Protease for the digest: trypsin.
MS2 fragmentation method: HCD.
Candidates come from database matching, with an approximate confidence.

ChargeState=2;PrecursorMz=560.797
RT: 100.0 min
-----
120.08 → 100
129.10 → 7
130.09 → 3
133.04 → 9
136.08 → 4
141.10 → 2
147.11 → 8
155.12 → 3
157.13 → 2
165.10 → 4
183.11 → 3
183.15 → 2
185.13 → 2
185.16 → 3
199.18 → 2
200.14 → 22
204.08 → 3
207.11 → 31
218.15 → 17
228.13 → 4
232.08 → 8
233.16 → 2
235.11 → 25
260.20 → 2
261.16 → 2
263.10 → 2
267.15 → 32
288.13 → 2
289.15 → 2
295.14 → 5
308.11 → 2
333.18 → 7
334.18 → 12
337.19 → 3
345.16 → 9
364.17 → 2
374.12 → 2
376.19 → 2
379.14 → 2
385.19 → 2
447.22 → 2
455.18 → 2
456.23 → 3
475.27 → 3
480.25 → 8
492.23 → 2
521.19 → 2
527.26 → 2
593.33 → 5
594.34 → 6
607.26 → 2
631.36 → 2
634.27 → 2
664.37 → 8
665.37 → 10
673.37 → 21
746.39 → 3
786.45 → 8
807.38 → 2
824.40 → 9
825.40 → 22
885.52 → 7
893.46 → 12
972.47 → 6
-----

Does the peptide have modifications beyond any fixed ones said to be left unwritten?
No, there is none to report.

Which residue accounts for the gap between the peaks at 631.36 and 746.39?
Difference 115.03, in line with aspartate (D) (residue mass 115.03).

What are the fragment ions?
120.08 is imm. F; 200.14 is a2; 893.46 is y7; 147.11 is y1; 129.10 is y1-H2O; 228.13 is b2; 130.09 is y1-NH3; 746.39 is y6; 521.19 is int FDEE; 376.19 is int IFD; 374.12 is int DEE; 631.36 is y5; 260.20 is y2

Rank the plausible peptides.
NIFDEELLK - near certain

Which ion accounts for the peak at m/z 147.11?
m/z 147.11 = y1; the last residue (K), charge 1+.